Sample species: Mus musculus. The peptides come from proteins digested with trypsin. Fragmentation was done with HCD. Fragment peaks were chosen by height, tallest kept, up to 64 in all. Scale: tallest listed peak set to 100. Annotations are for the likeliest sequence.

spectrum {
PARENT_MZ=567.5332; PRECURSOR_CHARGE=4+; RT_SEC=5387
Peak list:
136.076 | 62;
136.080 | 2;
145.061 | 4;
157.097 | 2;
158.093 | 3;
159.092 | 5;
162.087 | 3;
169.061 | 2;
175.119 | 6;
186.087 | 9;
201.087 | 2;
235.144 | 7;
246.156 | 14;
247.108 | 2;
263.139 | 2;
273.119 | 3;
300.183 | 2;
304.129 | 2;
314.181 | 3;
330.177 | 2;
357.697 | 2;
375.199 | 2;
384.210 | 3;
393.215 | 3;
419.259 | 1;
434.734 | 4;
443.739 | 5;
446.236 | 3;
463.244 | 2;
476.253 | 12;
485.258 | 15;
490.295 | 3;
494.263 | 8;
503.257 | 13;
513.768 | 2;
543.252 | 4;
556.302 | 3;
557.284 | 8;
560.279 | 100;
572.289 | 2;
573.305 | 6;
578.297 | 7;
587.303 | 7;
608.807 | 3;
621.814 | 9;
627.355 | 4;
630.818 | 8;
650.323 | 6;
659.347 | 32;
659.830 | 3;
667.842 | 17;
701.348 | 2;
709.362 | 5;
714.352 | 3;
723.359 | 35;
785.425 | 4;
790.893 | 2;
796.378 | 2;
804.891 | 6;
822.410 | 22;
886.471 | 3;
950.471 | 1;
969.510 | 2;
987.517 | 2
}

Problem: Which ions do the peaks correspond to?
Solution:
y_1: 175.119
y_2: 246.156
y_3: 375.199
y_4: 446.236
y_5: 503.257
y_6: 560.279
y_7: 659.347
y_7 2+: 330.177
y_8: 822.410
y_9: 950.471
b_1: 419.259
b_2: 490.295
b_3: 627.355
b_3 2+: 314.181
b_4 2+: 357.697
b_5: 785.425
b_5 2+: 393.215
b_6: 886.471
b_6 2+: 443.739
b_7: 987.517
b_7 2+: 494.263
b_8 2+: 587.303
b_9 2+: 630.818
b_11 2+: 723.359
b_12 2+: 804.891
y_1-NH3: 158.093
y_6-NH3: 543.252
b_5-H2O 2+: 384.210
b_6-H2O 2+: 434.734
b_7-H2O: 969.510
b_7-H2O 2+: 485.258
b_8-H2O 2+: 578.297
b_9-H2O 2+: 621.814
b_10-H2O 2+: 650.323
b_11-H2O 2+: 714.352
b_12-NH3 2+: 796.378
int SG: 145.061
int VG: 157.097
int GQ: 186.087
int AE: 201.087
int YV-CO: 235.144
int YV: 263.139
int SGQ: 273.119
immonium Y: 136.076
immonium W: 159.092

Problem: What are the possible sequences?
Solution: (tmtpro)-NAHSATTWSGQYVGGAEAR 99%

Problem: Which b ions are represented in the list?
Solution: b1, b2, b3, b4, b5, b6, b7, b8, b9, b11 and b12.